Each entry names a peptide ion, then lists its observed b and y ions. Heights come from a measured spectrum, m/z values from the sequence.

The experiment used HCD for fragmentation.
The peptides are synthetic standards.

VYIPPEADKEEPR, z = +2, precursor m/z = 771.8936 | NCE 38
175.119 19 y1
263.139 80 b2
272.172 87 y2
387.193 3 y6(2+)
401.214 14 y3
422.712 4 y7(2+)
487.233 7 y8(2+)
530.257 11 y4
535.759 66 y9(2+)
584.286 92 y10(2+)
658.352 51 y5
773.379 14 y6
844.416 29 y7
973.458 24 y8
1070.511 65 y9
1167.564 100 y10
1443.711 3 y12

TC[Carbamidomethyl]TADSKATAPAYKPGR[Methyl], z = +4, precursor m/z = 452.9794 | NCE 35
172.108 14 y3(2+)
189.135 24 y1
236.156 2 y4(2+)
246.156 6 y2
262.086 22 b2
317.687 2 y5(2+)
343.209 100 y3
353.206 2 y6(2+)
401.732 60 y7(2+)
437.251 10 y8(2+)
459.249 3 y13(3+)
471.304 21 y4
487.775 5 y9(2+)
523.293 13 y10(2+)
587.341 2 y11(2+)
630.857 2 y12(2+)
634.367 33 y5
688.370 2 y13(2+)
705.404 20 y6
802.457 44 y7
873.494 8 y8
974.542 6 y9
1045.579 5 y10

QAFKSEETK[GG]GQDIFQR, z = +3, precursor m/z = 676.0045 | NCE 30
175.119 16 y1
200.103 7 b2
303.178 10 y2
347.171 6 b3
450.246 30 y3
553.291 15 y8(2+)
563.330 23 y4
603.815 6 y9(2+)
610.799 5 b10(2+)
678.357 38 y5
776.374 6 y12(2+)
806.416 24 y6
840.421 8 y13(2+)
863.437 100 y7
913.955 14 y14(2+)
921.431 17 b8
949.474 10 y15(2+)
1105.575 9 y8

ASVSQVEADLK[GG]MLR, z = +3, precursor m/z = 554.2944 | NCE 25
159.076 17 b2
175.119 10 y1
258.145 3 b3
288.203 5 y2
331.194 3 y4(2+)
345.177 4 b4
387.736 5 y5(2+)
419.243 16 y3
445.250 4 y6(2+)
473.235 4 b5
480.768 8 y7(2+)
545.290 10 y8(2+)
572.304 5 b6
594.824 16 y9(2+)
658.853 12 y10(2+)
661.381 14 y4
702.369 100 y11(2+)
743.882 2 b13(2+)
751.903 37 y12(2+)
772.384 2 b8
774.465 7 y5
795.419 17 y13(2+)
887.411 4 b9
889.492 11 y6
960.530 15 y7
1089.572 18 y8
1188.641 10 y9

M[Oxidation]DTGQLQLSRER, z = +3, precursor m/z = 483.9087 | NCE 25
175.119 4 y1
263.070 32 b2
274.151 4 y4(2+)
330.693 13 y5(2+)
364.117 5 b3
394.722 22 y6(2+)
451.264 33 y7(2+)
515.294 12 y8(2+)
543.804 84 y9(2+)
594.328 100 y10(2+)
651.842 50 y11(2+)

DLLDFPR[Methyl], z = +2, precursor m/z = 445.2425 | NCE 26
189.135 3 y1
229.118 61 b2
286.187 11 y2
331.187 6 y5(2+)
342.202 4 b3
433.256 54 y3
457.229 2 b4
548.283 85 y4
661.367 100 y5

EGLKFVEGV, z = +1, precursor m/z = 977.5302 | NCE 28
187.071 12 b2
300.155 14 b3
428.250 35 b4
575.319 86 b5
674.387 100 b6
678.382 31 y6
791.466 10 y7
803.430 88 b7
848.488 10 y8
860.451 24 b8

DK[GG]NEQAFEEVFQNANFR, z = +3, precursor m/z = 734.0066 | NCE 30
175.119 11 y1
322.187 8 y2
358.172 10 b2
365.162 2 b5(2+)
375.188 4 y6(2+)
400.680 3 b6(2+)
436.230 15 y3
448.722 6 y7(2+)
472.215 4 b3
474.215 3 b7(2+)
507.267 23 y4
538.736 7 b8(2+)
601.258 6 b4
603.257 10 b9(2+)
621.310 73 y5
729.316 9 b5
749.369 59 y6
800.353 24 b6
847.376 1 b13(2+)
896.437 100 y7
947.422 14 b7
995.506 18 y8
1076.464 10 b8
1124.548 11 y9
1205.507 25 b9
1253.591 6 y10
1304.575 9 b10
1400.659 2 y11